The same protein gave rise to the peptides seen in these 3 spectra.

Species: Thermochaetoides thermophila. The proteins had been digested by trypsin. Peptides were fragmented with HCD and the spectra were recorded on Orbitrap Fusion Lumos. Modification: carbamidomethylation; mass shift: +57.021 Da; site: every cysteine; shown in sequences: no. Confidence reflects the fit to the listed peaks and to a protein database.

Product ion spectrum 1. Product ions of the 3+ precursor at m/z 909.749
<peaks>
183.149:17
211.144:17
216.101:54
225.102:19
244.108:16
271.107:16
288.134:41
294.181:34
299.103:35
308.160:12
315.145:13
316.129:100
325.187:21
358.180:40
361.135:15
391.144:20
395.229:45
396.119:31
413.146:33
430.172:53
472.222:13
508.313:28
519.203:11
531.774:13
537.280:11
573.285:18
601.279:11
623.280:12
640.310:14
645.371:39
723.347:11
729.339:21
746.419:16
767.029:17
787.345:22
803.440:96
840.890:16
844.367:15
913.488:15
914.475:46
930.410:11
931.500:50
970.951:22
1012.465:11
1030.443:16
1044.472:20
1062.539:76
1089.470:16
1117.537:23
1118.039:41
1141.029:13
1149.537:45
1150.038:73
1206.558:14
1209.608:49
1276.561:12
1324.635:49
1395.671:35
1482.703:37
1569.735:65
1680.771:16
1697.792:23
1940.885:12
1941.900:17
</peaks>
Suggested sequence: WENPLM[+15.9949]GWQSSADFMQGTHLTFK (99%)
Marked peaks:
mz,ion
183.149,int(PL-CO)
211.144,int(PL)
244.108,int(GW)
288.134,a2
294.181,y2
315.145,int(WQ)
316.129,b2
325.187,int(NPL)
358.180,int(PLM[+15.9949])
361.135,int(SSAD)
391.144,int(M[+15.9949]GW)
395.229,y3
413.146,b3-NH3
430.172,b3
472.222,int(NPLM[+15.9949])
508.313,y4
519.203,int(M[+15.9949]GWQ)
531.774,y9++
601.279,int(PLM[+15.9949]GW)
623.280,b5-NH3
640.310,b5
645.371,y5
723.347,b6-CH4SO
729.339,int(PLM[+15.9949]GWQ)
746.419,y6
787.345,b6
803.440,y7
840.890,y15-NH3++
844.367,b7
913.488,y8-H2O
914.475,y8-NH3
931.500,y8
970.951,y17++
1012.465,y18-CH4SO++
1030.443,b8
1044.472,y18++
1062.539,y9
1117.537,y20-CH4SO++
1118.039,y20-CH4SO++ iso1
1141.029,y20-NH3++
1149.537,y20++
1150.038,y20++ iso1
1206.558,y21++
1209.608,y10
1324.635,y11
1395.671,y12
1482.703,y13
1569.735,y14
1680.771,y15-NH3
1697.792,y15
1940.885,y17
1941.900,y17 iso1

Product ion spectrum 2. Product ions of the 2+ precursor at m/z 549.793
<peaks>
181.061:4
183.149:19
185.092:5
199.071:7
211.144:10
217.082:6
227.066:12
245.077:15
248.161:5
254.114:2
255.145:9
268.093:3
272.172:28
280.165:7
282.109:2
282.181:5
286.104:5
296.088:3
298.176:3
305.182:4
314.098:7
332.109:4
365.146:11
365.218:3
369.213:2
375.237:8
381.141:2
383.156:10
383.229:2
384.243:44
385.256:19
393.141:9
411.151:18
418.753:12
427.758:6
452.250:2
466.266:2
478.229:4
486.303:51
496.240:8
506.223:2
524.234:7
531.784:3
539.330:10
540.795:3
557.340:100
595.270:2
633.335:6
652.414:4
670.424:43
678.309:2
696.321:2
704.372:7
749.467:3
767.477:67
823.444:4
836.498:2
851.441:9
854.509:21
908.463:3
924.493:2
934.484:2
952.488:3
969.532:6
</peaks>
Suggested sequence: EDSPLATLPR (99%)
Marked peaks:
mz,ion
183.149,int(PL-CO)
185.092,int(SP)
211.144,int(PL)
217.082,a2
227.066,b2-H2O
245.077,b2
255.145,y2-NH3
272.172,y2
280.165,int(SPL-H2O)
282.181,int(PLA)
298.176,int(SPL)
314.098,b3-H2O
332.109,b3
369.213,int(SPLA)
375.237,y7-H2O++
383.229,int(PLAT)
384.243,y7++
385.256,y3
411.151,b4-H2O
418.753,y8-H2O++
427.758,y8++
486.303,y4
524.234,b5-H2O
539.330,y5-H2O
557.340,y5
595.270,b6-H2O
652.414,y6-H2O
670.424,y6
696.321,b7-H2O
749.467,y7-H2O
767.477,y7
836.498,y8-H2O
854.509,y8
969.532,y9

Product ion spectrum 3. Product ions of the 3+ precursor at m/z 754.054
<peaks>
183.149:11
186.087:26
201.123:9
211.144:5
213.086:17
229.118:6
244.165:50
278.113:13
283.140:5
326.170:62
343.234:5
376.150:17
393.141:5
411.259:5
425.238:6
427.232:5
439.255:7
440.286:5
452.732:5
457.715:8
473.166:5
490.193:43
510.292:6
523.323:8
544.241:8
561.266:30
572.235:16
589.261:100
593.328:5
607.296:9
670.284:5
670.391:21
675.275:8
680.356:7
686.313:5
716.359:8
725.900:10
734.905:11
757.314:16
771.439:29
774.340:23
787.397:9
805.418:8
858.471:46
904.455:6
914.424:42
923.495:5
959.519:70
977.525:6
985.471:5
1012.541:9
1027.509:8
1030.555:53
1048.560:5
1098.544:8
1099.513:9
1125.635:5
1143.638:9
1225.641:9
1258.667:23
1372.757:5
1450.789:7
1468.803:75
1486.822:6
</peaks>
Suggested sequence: NAPDYNVPIDIATSTFTPVPK (99%)
Marked peaks:
mz,ion
183.149,int(PI-CO)
186.087,b2
201.123,int(ID-CO)
211.144,int(PI)
213.086,int(PD)
229.118,int(ID)
244.165,y2
278.113,int(YN)
283.140,b3
326.170,int(PID)
343.234,y3
376.150,int(PDY)
393.141,int(DYN)
425.238,int(VPID)
439.255,int(PIDI)
440.286,y4
490.193,int(PDYN)
510.292,int(PIDIA)
523.323,y5-H2O
589.261,int(PDYNV)
670.391,y6-H2O
675.275,b6
686.313,int(PDYNVP)
734.905,y14-H2O++
757.314,b7-NH3
771.439,y7-H2O
774.340,b7
858.471,y8-H2O
959.519,y9-H2O
977.525,y9
1030.555,y10-H2O
1048.560,y10
1099.513,b10
1143.638,y11-H2O
1258.667,y12-H2O
1468.803,y14-H2O
1486.822,y14

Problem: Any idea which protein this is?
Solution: NADH dehydrogenase [ubiquinone] iron-sulfur protein 4, mitochondrial (CTHT_0039340, G0S3Y7, Chaetomium thermophilum).

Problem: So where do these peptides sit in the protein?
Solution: EDSPLATLPR (49-58), NAPDYNVPIDIATSTFTPVPK (59-79), WENPLMGWQSSADFMQGTHLTFK (140-162).

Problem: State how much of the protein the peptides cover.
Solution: 54 of 210 residues; coverage 26%.